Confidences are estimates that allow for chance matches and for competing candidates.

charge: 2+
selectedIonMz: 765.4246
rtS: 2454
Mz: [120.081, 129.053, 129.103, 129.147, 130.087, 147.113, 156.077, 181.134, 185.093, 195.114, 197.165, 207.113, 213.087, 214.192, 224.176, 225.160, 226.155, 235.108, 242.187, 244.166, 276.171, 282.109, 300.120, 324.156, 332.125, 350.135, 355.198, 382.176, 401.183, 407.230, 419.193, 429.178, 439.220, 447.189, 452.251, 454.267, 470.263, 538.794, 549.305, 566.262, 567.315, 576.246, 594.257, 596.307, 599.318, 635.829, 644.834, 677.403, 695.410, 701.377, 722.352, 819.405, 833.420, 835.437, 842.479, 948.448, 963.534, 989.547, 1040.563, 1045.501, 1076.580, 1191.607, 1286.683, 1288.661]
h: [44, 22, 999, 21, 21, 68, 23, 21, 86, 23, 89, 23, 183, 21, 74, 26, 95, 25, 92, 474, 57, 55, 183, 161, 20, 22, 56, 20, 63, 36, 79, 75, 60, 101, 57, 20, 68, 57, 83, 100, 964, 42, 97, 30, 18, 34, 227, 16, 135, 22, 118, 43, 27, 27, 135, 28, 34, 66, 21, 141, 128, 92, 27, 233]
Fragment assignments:
147.11,y1 +K
244.17,y2 +P
470.26,y4 +PE
567.32,y5 +P
695.41,y6 +K
842.48,y7 +F
989.55,y8 +F
1076.58,y9 +S
538.79,y9++
1191.61,y10 +D
596.31,y10++
1288.66,y11 +P
644.83,y11++
701.38,y12++ +L
242.19,b2 +KL
454.27,b4 +PD
835.44,b7 +SFF
963.53,b8 +K
1286.68,b11 +PPE
129.10,y1-H2O
130.09,y1-NH3
226.16,y2-H2O
355.20,y3-H2O
452.25,y4-H2O
549.31,y5-H2O
677.40,y6-H2O
635.83,y11-H2O++
224.18,b2-H2O
225.16,b2-NH3
214.19,a2
185.09,internal PD-CO
195.11,internal PP
207.11,internal SF-CO
213.09,internal PD
235.11,internal SF
276.17,internal FK
282.11,internal PDS-H2O
300.12,internal PDS
324.16,internal PPE
332.13,internal DSF-H2O
350.14,internal DSF
382.18,internal SFF
447.19,internal PDSF
594.26,internal PDSFF
722.35,internal PDSFFK
120.08,immonium F
Putative peptide: KLPDSFFKPPEPK, 99%
Chemical formula: C74H112N16O19 | Calculated monoisotopic mass: 1528.8290 Da | Matched intensity: 86% | Bond coverage: 11 of 12 | Protein: Transcriptional coactivator YAP1 (YAP1, P46937) | Species: Homo sapiens | Residues whose order the peaks leave open: P10-E11

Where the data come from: Taxonomy: Homo sapiens. The study maps YAP residues phosphorylated by the kinase TAK1. Flag-tagged YAP was immunoprecipitated from HEK293T cells co-transfected with HA-tagged wild-type TAK1 or a kinase-dead TAK1 mutant, and its phosphorylation sites were compared by LC-MS/MS. Experimental condition: strain: HEK293T; material: cells; genotype: Flag-YAP with HA-TAK1 kinase-dead overexpression; extract: anti-Flag immunoprecipitate (YAP). The digesting enzyme was trypsin. Tandem mass spectra were obtained on LTQ Orbitrap Elite by means of HCD fragmentation.